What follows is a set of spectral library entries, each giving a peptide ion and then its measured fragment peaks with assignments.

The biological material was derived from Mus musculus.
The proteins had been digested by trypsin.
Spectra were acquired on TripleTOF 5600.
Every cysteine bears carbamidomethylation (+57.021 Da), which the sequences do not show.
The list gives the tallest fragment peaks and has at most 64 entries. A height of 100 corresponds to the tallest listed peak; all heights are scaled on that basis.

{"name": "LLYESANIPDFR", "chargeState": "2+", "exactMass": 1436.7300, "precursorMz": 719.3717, "peakList": [[199.184,22,"a2+"],[227.163,16],[269.127,9],[277.143,6],[293.110,22],[312.171,6],[322.189,41,"y2+"],[380.147,6,"internal-YES"],[406.159,6],[435.206,6],[491.283,6],[497.255,7],[527.301,10],[534.269,100,"y4+"],[561.256,6],[578.315,13],[593.282,9],[633.286,6],[647.347,6,"y5+"],[661.294,6],[694.300,6],[701.355,7],[710.392,6],[762.391,6],[832.440,29,"y7+"],[860.414,6],[866.389,10],[870.355,6],[886.481,11,"b8-H2O+"],[901.331,6],[904.503,26],[919.475,60,"y8+"],[920.498,6],[925.474,6],[1030.493,13,"y9-H2O+"],[1048.495,16,"y9+"],[1094.547,6],[1164.617,6],[1193.536,10,"y10-H2O+"],[1211.579,88,"y10+"],[1227.556,6],[1398.748,7],[1498.790,6]]}
Match confidence: 99%